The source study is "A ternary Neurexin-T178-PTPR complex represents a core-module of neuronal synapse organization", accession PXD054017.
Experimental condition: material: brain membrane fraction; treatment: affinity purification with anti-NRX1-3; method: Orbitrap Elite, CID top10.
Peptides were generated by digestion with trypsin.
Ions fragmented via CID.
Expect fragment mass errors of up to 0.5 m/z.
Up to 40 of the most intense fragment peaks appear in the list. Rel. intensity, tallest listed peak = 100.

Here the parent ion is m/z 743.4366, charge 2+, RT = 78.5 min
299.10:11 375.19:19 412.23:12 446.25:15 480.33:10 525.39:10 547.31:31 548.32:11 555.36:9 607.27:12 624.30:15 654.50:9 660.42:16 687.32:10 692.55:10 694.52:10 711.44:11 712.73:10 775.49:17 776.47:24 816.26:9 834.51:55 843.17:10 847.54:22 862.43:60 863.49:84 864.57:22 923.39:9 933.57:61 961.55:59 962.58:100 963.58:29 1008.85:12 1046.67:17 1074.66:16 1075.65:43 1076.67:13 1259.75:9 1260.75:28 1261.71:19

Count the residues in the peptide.
Residue count: 14.

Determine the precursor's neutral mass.
1484.859 Da, obtained as 2 × (m/z − 1.00728).

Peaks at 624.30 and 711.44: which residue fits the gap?
Delta = 87.14; match: serine (S) (residue mass 87.03).

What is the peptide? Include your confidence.
LIGQIVSS[Formyl]ITASLR (confidence 90%)

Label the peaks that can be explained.
y8: 862.43
y9: 961.55
y5: 547.31
y3: 375.19
y7: 775.49
y6: 660.42
y10: 1074.66
b6: 624.30
y4: 446.25
b6-17: 607.27
b4: 412.23
b7: 711.44
y5 iso1: 548.32
b5: 525.39
y12: 1259.75

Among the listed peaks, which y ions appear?
y3, y4, y5, y6, y7, y8, y9, y10 and y12.

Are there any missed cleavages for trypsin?
Zero.

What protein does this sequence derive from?
Tubulin alpha-1A chain (Tuba1a, P68369, Mus musculus), residues 230 to 243; the same sequence is also encoded elsewhere (other genes: 5).

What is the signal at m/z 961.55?
m/z 961.55 is due to y9, that is, the last 9 residues (VSSITASLR), charge 1+.